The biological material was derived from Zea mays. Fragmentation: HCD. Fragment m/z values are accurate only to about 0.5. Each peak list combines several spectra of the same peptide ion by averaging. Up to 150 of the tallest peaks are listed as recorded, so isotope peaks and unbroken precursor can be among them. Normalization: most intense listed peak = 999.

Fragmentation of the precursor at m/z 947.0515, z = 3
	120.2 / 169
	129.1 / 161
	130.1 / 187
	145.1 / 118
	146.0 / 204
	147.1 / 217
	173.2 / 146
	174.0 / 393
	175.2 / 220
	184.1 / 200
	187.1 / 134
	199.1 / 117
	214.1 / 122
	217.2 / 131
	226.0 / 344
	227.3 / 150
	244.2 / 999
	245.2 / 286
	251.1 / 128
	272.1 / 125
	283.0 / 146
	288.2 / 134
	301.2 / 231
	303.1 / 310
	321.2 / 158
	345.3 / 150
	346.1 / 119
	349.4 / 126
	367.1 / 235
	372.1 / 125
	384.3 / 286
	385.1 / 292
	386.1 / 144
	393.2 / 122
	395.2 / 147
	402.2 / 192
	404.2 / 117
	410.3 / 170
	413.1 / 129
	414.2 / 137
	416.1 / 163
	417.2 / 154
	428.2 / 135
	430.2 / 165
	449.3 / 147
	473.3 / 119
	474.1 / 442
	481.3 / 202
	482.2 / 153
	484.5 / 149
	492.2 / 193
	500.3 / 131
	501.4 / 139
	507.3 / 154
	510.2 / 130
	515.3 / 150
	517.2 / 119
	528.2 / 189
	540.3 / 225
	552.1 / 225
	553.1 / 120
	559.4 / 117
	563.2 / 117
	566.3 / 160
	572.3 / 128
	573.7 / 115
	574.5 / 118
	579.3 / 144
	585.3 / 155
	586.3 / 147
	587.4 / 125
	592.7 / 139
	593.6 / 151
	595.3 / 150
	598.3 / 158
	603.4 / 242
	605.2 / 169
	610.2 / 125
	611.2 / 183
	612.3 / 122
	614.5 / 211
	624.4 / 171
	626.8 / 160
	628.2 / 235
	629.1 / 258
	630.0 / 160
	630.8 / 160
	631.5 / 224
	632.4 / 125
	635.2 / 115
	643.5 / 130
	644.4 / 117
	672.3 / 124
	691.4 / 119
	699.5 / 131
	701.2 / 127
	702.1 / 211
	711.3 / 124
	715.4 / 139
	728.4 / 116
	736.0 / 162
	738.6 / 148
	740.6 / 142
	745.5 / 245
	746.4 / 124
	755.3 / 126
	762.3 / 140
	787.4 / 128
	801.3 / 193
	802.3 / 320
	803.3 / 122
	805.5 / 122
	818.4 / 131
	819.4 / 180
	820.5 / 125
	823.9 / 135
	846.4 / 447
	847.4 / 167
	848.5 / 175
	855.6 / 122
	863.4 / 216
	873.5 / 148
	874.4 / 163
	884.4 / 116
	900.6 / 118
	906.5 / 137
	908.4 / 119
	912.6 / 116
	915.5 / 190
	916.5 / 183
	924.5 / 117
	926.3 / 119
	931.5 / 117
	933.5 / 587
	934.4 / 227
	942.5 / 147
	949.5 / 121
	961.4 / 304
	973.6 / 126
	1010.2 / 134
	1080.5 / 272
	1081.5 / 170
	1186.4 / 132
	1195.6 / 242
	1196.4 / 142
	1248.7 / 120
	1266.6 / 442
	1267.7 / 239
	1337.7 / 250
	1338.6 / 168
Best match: MENGEDTFAS(+79.97)PTAAAADFSTNGGDGTPK
Confidence: 80%
Next best: MENGEDT(+79.97)FASPTAAAADFSTNGGDGTPK, 10%; MENGEDTFASPT(+79.97)AAAADFSTNGGDGTPK, 10%
Peak labels, taking the likeliest candidate: 120.2 immonium F, 129.1 y1-H2O, 130.1 y1-NH3, 244.2 y2, 345.3 y3, 384.3 y4-H2O, 402.2 y4, 414.2 b4-H2O, 517.2 y5, 631.5 y7, 728.4 y8-NH3, 738.6 b15-H3PO4++, 740.6 y16++, 745.5 y8, 746.4 y8 isotope, 787.4 b15++, 846.4 y9, 847.4 y9 isotope, 915.5 y10-H2O, 924.5 b8, 933.5 y10, 934.4 y10 isotope, 1080.5 y11, 1081.5 y11 isotope, 1195.6 y12, 1196.4 y12 isotope, 1266.6 y13, 1267.7 y13 isotope, 1337.7 y14, 1338.6 y14 isotope